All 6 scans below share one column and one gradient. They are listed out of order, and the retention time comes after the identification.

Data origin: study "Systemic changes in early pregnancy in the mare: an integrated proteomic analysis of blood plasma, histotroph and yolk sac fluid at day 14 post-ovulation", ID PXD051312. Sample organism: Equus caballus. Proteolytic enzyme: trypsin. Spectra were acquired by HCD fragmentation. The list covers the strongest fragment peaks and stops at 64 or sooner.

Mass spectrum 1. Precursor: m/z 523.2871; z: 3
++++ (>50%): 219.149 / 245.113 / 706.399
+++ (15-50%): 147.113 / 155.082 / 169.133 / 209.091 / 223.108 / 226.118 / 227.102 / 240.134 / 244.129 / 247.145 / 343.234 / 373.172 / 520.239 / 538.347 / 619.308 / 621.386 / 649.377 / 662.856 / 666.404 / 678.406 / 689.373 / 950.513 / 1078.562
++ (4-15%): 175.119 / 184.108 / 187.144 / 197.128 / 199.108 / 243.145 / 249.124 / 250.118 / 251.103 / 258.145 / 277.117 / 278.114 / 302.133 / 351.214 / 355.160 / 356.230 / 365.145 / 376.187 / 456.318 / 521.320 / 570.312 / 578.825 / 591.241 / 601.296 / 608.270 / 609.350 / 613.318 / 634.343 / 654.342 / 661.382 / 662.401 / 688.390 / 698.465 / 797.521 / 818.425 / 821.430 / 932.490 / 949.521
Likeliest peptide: DKSYNYVNKLPVK - very strong, 99%
Assigned peaks:
147.113  y1
226.118  b2-H2O
227.102  b2-NH3
244.129  b2
343.234  y3
456.318  y4
591.241  b5-NH3
608.270  b5
613.318  b10^2
654.342  y11-NH3^2
662.856  y11^2
698.465  y6
797.521  y7
Recorded at 49.3 min

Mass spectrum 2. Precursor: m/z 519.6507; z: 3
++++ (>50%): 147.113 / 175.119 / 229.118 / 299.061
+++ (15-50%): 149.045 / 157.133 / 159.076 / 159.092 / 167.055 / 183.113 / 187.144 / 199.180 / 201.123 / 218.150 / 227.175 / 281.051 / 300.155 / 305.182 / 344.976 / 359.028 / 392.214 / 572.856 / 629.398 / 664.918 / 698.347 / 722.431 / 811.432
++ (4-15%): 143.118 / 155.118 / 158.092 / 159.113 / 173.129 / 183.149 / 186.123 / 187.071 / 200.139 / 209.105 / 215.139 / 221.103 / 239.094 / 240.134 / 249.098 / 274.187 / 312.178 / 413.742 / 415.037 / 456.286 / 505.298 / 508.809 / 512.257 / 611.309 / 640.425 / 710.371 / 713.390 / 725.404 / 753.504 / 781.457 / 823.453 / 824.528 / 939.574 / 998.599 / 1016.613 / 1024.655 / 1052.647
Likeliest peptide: LDALKERILLSSAK - very strong, 99%
Assigned peaks:
147.113  y1
200.139  y2-H2O
201.123  a2
218.150  y2
229.118  b2
300.155  b3
305.182  y3
392.214  y4
413.742  b7^2
505.298  y5
508.809  y9^2
572.856  y10^2
629.398  y11^2
664.918  y12^2
722.431  y13^2
998.599  y9-H2O
1016.613  y9
1024.655  a9
1052.647  b9
Recorded at 60.7 min

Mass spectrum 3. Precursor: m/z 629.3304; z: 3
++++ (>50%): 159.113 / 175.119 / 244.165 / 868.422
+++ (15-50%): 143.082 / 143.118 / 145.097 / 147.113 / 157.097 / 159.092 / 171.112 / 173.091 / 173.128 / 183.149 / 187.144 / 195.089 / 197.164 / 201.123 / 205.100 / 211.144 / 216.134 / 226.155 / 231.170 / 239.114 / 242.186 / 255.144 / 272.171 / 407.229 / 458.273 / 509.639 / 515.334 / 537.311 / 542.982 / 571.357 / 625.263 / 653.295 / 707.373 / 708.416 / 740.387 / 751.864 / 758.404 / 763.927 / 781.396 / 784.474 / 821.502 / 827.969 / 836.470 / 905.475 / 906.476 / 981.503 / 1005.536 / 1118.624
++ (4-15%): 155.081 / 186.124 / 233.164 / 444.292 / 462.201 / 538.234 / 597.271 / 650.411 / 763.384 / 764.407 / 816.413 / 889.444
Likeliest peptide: AALKTASDFISKMDYPK - very strong, 99%
Assigned peaks:
143.082  b2
147.113  y1
226.155  y2-H2O
244.165  y2
407.229  y3
462.201  int. SKMD
538.234  int. KMDY
653.295  y5
740.387  b14^2
751.864  y13^2
758.404  b8
763.384  y6-H2O
781.396  y6
868.422  y7
905.475  b9
981.503  y8
Likely interfering peptide: TMQAHPYNTLGGSGNYLHLSVPR, charge 4, m/z 629.06; its peaks: y1 175.119, y2 272.171, y4 458.273, y5 571.357, y6 708.416, y7 821.502
Recorded at 75.0 min

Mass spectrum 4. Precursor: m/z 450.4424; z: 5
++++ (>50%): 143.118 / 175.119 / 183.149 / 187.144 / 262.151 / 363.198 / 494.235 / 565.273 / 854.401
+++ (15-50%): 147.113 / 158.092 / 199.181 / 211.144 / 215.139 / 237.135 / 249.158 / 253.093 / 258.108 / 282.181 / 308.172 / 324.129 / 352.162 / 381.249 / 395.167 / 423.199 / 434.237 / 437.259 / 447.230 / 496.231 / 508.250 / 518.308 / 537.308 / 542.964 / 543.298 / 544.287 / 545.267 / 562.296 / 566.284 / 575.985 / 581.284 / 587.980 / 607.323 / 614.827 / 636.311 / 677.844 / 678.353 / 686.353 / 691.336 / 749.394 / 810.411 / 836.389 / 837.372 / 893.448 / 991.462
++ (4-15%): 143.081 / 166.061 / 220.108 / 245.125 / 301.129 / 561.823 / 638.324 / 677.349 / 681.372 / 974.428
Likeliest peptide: AAVHDAALKPLAVHYEQATSR - very strong, 99%
Assigned peaks:
143.081  b2
158.092  y1-NH3
175.119  y1
183.149  int. PL-CO
211.144  int. PL
237.135  int. VH
245.125  y2-NH3
253.093  int. HD
258.108  int. EQ
262.151  y2
282.181  int. PLA
301.129  int. HY
308.172  int. AVH
324.129  int. HDA
352.162  int. VHD
363.198  y3
381.249  int. PLAV
395.167  int. HDAA
423.199  int. AVHD
434.237  y4
494.235  b5
496.231  y8^2
518.308  int. PLAVH
544.287  y5-H2O
545.267  y5-NH3
562.296  y5
565.273  b6
581.284  y10^2
636.311  b7
677.349  y12-H2O^2
677.844  y12-NH3^2
681.372  int. PLAVHY
686.353  y12^2
691.336  y6
749.394  b8
836.389  y7-H2O
837.372  y7-NH3
854.401  y7
974.428  y8-NH3
991.462  y8
Recorded at 54.7 min

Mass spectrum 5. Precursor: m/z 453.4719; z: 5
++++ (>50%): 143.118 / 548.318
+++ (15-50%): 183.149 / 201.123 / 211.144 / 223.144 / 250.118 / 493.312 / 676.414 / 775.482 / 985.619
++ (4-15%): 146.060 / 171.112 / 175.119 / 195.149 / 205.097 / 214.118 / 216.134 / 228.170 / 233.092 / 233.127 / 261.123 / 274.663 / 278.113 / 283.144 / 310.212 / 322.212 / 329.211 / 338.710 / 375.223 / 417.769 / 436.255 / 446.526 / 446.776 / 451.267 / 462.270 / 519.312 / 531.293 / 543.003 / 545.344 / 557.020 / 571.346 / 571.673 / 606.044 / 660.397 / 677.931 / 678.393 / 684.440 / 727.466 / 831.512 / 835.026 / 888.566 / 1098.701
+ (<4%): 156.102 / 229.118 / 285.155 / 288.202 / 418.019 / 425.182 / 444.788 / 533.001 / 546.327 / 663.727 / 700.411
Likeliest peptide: AVNYFSKVKQLPLVKPYLR - very strong, 99%
Assigned peaks:
143.118  a2
171.112  b2
175.119  y1
183.149  int. LP-CO
211.144  int. LP
214.118  int. VN
216.134  int. SK
228.170  int. KV
233.127  int. PY-CO
250.118  int. NY-CO
261.123  int. PY
274.663  y4^2
278.113  int. NY
285.155  b3
288.202  y2
310.212  int. PLV
329.211  y8^3
338.710  y5^2
425.182  int. NYF
444.788  y7^2
451.267  y3
462.270  int. FSKV
493.312  y8^2
531.293  y4-NH3
548.318  y4
557.020  y14^3
606.044  y15^3
660.397  y16^3
676.414  y5
677.931  y11^2
727.466  y12^2
775.482  y6
835.026  y14^2
888.566  y7
985.619  y8
1098.701  y9
Recorded at 83.3 min

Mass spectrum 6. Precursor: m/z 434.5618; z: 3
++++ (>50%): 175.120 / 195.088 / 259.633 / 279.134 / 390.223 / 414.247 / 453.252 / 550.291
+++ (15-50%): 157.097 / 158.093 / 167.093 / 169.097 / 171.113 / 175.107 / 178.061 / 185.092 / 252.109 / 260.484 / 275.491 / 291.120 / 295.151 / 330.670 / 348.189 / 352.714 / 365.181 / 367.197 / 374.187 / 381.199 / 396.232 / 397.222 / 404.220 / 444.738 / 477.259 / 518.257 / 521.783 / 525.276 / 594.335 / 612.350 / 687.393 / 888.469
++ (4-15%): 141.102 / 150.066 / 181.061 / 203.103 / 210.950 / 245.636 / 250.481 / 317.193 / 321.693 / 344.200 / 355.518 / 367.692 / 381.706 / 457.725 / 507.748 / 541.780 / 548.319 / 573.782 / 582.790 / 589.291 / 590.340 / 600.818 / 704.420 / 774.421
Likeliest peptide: TTGHNSPLYRR - very strong, 99%
Assigned peaks:
158.093  y1-NH3
175.107  a2
175.120  y1
185.092  b2-H2O
203.103  b2
291.120  b6-NH3^2
344.200  y5-NH3^2
348.189  y8^3
352.714  y5^2
367.197  y9^3
396.232  y6^2
444.738  y7-NH3^2
453.252  y7^2
477.259  y3-NH3
521.783  y8^2
541.780  y9-NH3^2
550.291  y9^2
590.340  y4-NH3
600.818  y10^2
687.393  y5-NH3
704.420  y5
774.421  y6-NH3
888.469  y7-NH3
Likely interfering peptide: RSHHAASTTTAPTPAAR, charge 4, m/z 433.98; its peaks: y3 317.193, b3 381.199, y4 414.247, b4 518.257, y6 612.350
Recorded at 24.6 min